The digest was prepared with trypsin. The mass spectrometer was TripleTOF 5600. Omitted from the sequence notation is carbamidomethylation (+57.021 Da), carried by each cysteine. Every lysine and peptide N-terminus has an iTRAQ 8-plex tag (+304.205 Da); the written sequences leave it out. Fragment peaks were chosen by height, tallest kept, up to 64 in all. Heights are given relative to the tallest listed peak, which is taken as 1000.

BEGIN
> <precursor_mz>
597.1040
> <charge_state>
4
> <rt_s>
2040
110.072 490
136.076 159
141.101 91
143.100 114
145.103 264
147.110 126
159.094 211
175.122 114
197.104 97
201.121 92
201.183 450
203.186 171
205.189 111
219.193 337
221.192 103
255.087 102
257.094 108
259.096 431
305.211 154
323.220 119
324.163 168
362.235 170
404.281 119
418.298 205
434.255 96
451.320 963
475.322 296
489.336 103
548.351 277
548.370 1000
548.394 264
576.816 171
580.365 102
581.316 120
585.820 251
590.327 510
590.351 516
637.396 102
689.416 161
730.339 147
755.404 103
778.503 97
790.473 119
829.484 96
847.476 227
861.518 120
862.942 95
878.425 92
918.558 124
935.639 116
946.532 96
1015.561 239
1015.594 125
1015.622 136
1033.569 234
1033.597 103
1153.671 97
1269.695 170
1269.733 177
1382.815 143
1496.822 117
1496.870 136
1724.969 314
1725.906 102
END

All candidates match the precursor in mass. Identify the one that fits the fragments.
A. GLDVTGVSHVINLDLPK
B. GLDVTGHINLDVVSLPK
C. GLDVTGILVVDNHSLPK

GLDVTGVSHVINLDLPK, candidate A. In terms of matched b and y ions, the counts are 15 for A, 9 for B and 9 for C.

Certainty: almost certain
Assigned peaks:
  451.320 y1 +K
  548.370 y2 +P
  362.235 b1 +G
  475.322 b2 +L
  590.351 b3 +D
  689.416 b4 +V
  790.473 b5 +T
  847.476 b6 +G
  946.532 b7 +V
  1033.597 b8 +S
  585.820 b9²⁺ +H
  1269.695 b10 +V
  1382.815 b11 +I
  1496.822 b12 +N
  1724.969 b14 +LD
  829.484 b6-H2O
  1015.561 b8-H2O
  576.816 b9-H2O²⁺
  918.558 a7
  110.072 H immonium
  305.211 tag ion